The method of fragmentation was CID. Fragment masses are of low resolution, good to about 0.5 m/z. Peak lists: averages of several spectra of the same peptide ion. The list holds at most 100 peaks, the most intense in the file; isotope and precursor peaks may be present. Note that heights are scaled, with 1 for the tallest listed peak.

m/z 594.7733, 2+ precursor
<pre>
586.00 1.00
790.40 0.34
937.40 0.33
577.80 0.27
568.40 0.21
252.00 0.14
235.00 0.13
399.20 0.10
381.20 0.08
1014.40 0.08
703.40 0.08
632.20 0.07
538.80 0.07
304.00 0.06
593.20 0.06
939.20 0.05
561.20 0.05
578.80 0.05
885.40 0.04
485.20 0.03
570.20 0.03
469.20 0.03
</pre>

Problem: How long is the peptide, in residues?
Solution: Peptide length = 10 residues.

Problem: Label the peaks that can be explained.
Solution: y(2) +ER at 304.00; y(4) +QE at 561.20; y(5) +A at 632.20; y(6) +A at 703.40; y(7) +S at 790.40; y(8) +F at 937.40; b(2) +NH at 252.00; b(3) +F at 399.20; b(8) at 885.40; b(9) +E at 1014.40; b(2)-NH3 at 235.00; b(3)-H2O at 381.20; precursor-H2O 2+ at 586.00

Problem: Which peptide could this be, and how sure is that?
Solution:
- NHFSAAQEER - near certain

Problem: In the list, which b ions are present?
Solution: b2, b3, b8 and b9.

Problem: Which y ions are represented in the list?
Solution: y2, y4, y5, y6, y7 and y8.